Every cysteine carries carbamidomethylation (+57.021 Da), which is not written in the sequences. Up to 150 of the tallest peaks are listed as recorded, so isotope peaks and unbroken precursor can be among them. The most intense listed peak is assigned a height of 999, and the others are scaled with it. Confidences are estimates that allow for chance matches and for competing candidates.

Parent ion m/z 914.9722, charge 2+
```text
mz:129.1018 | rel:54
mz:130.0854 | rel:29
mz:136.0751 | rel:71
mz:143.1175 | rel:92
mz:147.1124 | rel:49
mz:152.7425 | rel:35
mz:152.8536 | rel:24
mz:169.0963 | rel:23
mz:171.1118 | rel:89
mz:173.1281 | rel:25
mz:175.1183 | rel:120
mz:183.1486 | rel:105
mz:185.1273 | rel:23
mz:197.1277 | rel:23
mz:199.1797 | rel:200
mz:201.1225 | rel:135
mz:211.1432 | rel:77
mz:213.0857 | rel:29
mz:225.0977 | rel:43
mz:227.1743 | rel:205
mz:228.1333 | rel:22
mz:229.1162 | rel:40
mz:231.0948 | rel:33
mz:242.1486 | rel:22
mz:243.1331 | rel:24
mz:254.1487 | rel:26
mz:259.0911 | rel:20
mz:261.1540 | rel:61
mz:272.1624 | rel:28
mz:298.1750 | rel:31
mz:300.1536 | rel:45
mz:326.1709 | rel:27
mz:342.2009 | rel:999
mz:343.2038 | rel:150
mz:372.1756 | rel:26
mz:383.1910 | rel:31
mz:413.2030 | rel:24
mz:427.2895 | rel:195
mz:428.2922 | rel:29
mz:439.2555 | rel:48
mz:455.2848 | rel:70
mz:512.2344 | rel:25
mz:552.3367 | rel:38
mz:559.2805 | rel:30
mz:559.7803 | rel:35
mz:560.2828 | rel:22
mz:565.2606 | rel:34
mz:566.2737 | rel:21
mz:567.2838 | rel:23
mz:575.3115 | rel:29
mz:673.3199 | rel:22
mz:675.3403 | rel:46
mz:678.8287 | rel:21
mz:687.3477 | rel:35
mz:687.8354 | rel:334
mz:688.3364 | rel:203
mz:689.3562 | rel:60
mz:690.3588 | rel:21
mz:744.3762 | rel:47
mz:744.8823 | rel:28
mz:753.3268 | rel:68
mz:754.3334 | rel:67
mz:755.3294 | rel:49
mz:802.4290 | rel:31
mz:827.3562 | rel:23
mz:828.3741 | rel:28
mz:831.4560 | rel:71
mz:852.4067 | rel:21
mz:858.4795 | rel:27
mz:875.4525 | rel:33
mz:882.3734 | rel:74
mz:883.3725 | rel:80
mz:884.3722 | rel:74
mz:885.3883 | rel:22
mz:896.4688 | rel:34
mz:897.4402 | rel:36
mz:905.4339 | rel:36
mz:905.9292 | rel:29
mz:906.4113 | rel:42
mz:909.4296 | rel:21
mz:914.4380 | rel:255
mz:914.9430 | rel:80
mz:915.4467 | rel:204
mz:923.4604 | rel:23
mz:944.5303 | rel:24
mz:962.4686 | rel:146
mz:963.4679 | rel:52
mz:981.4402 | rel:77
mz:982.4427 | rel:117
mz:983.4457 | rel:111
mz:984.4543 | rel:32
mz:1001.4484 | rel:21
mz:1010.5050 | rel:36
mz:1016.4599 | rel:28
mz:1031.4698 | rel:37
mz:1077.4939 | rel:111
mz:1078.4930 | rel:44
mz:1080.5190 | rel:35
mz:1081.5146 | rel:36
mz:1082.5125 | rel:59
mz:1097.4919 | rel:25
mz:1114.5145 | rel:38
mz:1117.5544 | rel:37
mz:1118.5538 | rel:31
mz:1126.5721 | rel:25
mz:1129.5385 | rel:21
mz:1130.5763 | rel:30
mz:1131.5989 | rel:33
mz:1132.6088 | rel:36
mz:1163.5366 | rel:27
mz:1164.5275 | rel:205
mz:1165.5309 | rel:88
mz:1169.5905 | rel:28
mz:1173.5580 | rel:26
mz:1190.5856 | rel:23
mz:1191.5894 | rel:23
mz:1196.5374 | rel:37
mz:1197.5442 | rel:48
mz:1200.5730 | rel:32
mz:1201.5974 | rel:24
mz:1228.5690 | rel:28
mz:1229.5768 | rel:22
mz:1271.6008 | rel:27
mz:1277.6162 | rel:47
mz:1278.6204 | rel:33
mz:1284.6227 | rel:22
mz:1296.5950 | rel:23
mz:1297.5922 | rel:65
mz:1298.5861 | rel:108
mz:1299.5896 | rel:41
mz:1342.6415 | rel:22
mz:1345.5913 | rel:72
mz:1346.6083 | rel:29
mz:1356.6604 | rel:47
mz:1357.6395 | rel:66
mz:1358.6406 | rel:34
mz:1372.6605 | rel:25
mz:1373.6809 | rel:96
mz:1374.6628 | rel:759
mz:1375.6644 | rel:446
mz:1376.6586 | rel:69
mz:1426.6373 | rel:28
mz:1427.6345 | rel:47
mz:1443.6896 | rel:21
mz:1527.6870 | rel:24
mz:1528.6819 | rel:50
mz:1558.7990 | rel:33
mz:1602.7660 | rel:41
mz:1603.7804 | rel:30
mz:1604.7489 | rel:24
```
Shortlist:
* LIDIPISN[+0.9840]CINSNINK - firm, 99%
PTMs: deamidation on N8
Chemical formula: C78H133N21O27S
Intensity explained: 55%
Cleavages seen: 11 of 15
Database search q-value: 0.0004
Order not fixed by the main ion series: C9-I10, S12-I14
Assignments: y1 147.1124, y2 261.1540, y5 575.3115, y6 689.3562, y8 962.4686, y9 1077.4939, y10 1164.5275, y11 1277.6162, y12 1374.6628, y12++ 687.8354, y13++ 744.3762, y14 1602.7660, b2 227.1743, b3 342.2009, b4 455.2848, b5 552.3367, y1-H2O 129.1018, y1-NH3 130.0854, y12-H2O 1356.6604, y12-NH3 1357.6395, y12-H2O++ 678.8287, a2 199.1797, a4 427.2895, internal IS-CO 173.1281, internal IP-CO 183.1486, internal IS 201.1225, internal IP 211.1432, internal IN 228.1333, internal ID 229.1162, internal PIS 298.1750, internal DIP 326.1709, internal PISN[+0.9840] 413.2030, internal IDIP 439.2555, b3 isotope 343.2038, a4 isotope 428.2922, y12++ isotope 688.3364, y6 isotope 690.3588, y13++ isotope 744.8823, y8 isotope 963.4679, y9 isotope 1078.4930, y10 isotope 1165.5309, y11 isotope 1278.6204, y12-NH3 isotope 1358.6406, y12 isotope 1375.6644, y12 2nd isotope 1376.6586, y14 isotope 1603.7804

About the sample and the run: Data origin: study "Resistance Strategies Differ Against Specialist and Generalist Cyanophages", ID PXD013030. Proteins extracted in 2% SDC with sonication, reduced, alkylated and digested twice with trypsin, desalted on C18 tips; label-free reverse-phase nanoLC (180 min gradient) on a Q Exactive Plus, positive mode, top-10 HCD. Experimental condition: organism: Synechococcus; treatment: cyanophage infection. The digest was prepared with trypsin. Fragmentation used: HCD.